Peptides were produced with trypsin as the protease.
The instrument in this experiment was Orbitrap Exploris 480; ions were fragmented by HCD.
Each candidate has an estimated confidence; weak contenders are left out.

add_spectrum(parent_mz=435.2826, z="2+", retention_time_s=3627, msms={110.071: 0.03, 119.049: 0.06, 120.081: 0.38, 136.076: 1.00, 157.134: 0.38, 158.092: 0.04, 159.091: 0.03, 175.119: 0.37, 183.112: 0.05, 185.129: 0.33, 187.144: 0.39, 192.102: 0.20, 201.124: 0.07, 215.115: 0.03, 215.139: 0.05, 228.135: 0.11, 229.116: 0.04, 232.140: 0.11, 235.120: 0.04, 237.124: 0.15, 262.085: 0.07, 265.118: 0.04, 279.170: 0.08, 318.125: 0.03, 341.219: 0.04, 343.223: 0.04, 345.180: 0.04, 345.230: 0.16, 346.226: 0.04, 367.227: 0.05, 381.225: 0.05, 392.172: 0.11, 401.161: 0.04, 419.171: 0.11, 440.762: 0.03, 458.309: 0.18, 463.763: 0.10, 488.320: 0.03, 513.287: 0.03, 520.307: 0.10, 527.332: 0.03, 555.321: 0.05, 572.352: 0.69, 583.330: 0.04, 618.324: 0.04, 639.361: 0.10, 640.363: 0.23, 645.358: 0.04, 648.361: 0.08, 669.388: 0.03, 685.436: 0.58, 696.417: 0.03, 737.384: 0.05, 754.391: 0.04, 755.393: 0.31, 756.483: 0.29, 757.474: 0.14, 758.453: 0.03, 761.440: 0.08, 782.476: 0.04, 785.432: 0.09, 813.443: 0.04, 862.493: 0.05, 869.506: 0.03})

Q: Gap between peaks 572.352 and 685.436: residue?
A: Gap: 113.084 | Match: leucine or isoleucine (L/I) | Residue mass: 113.084

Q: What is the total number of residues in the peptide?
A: Number of residues: 8.

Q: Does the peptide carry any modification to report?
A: No modification to report.

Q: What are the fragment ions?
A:
m/z 572.35: y5
m/z 685.44: y6
m/z 157.13: a2
m/z 175.12: y1
m/z 185.13: b2
m/z 458.31: y4
m/z 232.14: y2
m/z 555.32: y5-NH3
m/z 343.22: y6++
m/z 158.09: y1-NH3
m/z 341.22: internal INI
m/z 215.12: y2-NH3

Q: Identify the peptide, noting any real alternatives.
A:
1) LAINILGR 99%

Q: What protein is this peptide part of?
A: AP-1 complex subunit gamma-1 (Ap1g1, P22892), residues 308 to 315.

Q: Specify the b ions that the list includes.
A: b2.

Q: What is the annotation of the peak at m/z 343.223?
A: The peak at m/z 343.223 comes from y6++, that is, the last 6 residues (INILGR), charge 2+.

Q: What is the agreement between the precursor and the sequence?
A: Compared with the calculated m/z (435.2820), the error amounts to +1.4 ppm.